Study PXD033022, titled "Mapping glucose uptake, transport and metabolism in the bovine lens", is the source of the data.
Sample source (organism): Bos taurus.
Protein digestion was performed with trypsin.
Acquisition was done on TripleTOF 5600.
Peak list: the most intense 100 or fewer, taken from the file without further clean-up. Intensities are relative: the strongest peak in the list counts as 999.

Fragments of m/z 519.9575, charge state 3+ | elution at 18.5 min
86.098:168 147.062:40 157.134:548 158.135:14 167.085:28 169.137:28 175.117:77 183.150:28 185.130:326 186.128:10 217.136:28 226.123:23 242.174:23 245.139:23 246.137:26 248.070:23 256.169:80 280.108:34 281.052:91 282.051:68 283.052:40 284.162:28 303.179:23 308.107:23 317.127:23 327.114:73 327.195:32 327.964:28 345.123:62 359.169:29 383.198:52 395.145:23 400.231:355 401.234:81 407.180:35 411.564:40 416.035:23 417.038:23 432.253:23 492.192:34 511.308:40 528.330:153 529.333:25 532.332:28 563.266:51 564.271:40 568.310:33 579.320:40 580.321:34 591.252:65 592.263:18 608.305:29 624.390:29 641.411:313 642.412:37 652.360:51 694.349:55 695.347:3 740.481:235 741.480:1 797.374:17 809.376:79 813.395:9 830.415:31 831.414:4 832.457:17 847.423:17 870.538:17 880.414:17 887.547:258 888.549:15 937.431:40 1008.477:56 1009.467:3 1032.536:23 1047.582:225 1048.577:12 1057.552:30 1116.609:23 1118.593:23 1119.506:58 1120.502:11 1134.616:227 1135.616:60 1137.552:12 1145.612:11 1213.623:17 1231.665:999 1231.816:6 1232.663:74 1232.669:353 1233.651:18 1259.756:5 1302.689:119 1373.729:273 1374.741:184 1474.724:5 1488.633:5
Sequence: AIAAPSC(cam)FVLKPQR
Reliability: near certain, 99%
PTMs: carbamidomethylation on C7
Calculated monoisotopic mass: 1556.8497 Da
Precursor error: +0.6 ppm
Backbone bonds with an ion: 12 of 13
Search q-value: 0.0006
Organism: Bos taurus
Observed mass: 1556.851 Da
Stretches of unproven order: A1-I2
Ions assigned:
L/I immonium: 86.098
a2+: 157.134
y1+: 175.117
b2+: 185.130
SC(cam) internal: 248.070
b3+: 256.169
y2+: 303.179
C(cam)F internal: 308.107
PSC(cam)-H2O internal: 327.114
PSC(cam) internal: 345.123
y3-NH3+: 383.198
y3+: 400.231
y3+ isotope: 401.234
C(cam)FV internal: 407.180
PSC(cam)F internal: 492.192
y4-NH3+: 511.308
y4+: 528.330
y4+ isotope: 529.333
y5-NH3+: 624.390
y5+: 641.411
y5+ isotope: 642.412
y6+: 740.481
y6+ isotope: 741.480
y7-NH3+: 870.538
y7+: 887.547
y7+ isotope: 888.549
y8+: 1047.582
y8+ isotope: 1048.577
y9-H2O+: 1116.609
y9+: 1134.616
y9+ isotope: 1135.616
y10+: 1231.665
y10+ isotope: 1232.663
y10+ isotope: 1232.669
y11+: 1302.689
y12+: 1373.729
y12+ isotope: 1374.741